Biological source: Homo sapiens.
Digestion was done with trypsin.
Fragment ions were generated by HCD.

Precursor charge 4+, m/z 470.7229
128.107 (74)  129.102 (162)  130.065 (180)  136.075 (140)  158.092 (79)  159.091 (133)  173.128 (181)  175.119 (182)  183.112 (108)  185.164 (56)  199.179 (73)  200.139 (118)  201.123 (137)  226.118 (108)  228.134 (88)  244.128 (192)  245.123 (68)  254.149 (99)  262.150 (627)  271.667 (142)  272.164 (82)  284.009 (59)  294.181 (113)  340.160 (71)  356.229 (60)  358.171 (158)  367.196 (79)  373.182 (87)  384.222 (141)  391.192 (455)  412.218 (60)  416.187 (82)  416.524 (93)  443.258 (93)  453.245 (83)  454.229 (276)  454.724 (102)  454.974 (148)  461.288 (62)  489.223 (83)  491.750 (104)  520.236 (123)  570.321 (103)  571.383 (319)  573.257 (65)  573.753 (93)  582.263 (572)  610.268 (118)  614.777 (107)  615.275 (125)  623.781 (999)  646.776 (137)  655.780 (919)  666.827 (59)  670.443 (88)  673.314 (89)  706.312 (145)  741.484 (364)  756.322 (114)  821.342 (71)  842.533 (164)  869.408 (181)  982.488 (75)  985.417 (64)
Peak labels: 158.092 y(1)-NH3, 159.091 imm(W), 175.119 y(1), 200.139 internal NL-CO, 226.118 b(2)-H2O, 228.134 internal NL, 244.128 b(2), 245.123 y(2)-NH3, 262.150 y(2), 340.160 b(3)-H2O, 356.229 internal KNL, 358.171 b(3), 373.182 y(3)-H2O, 391.192 y(3), 453.245 b(4)-H2O, 454.724 parent-CH4SO++++, 454.974 parent-CH4SO++++ M+1, 489.223 y(7)++, 520.236 y(4), 570.321 b(5), 573.257 y(8)-H2O++, 573.753 y(8)-NH3++, 582.263 y(8)++, 623.781 y(9)-CH4SO++, 646.776 y(9)-H2O++, 655.780 y(9)++, 706.312 y(5), 821.342 y(6)
Possible peptides:
1. DKNLVM(+15.99)WRDWEESR (confident)
Modifications: oxidation on M6 | Chemical formula: C81H122N24O26S | Calculated mass: 1878.8683 Da | Precursor error: -3.1 ppm | Bond coverage: 11 of 13 | Species: Homo sapiens | Precursor neutral mass: 1878.862 Da | Order taken from the database: D1-K2, L4-V5